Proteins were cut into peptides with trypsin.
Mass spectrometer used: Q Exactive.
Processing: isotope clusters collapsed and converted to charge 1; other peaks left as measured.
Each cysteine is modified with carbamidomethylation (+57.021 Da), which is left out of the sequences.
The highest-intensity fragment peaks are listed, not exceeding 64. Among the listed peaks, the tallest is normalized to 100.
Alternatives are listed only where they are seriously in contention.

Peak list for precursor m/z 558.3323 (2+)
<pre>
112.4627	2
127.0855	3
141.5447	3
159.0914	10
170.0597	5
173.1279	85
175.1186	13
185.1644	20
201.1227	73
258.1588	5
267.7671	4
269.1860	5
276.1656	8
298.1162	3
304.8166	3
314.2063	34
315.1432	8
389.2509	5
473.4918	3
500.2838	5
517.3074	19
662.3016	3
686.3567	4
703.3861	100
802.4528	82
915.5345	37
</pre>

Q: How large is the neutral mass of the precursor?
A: The m/z less the proton mass (1.00728), all multiplied by 2, is 1114.650 Da.

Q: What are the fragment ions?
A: 175.1186 = y1, 276.1656 = y2, 389.2509 = y3, 517.3074 = y4, 703.3861 = y5, 802.4528 = y6, 915.5345 = y7, 201.1227 = b2, 314.2063 = b3, 500.2838 = y4-17, 686.3567 = y5-17, 173.1279 = a2, 315.1432 = internal-WQ, 159.0914 = immonium W

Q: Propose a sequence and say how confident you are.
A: SLIVWQLTR (0.99)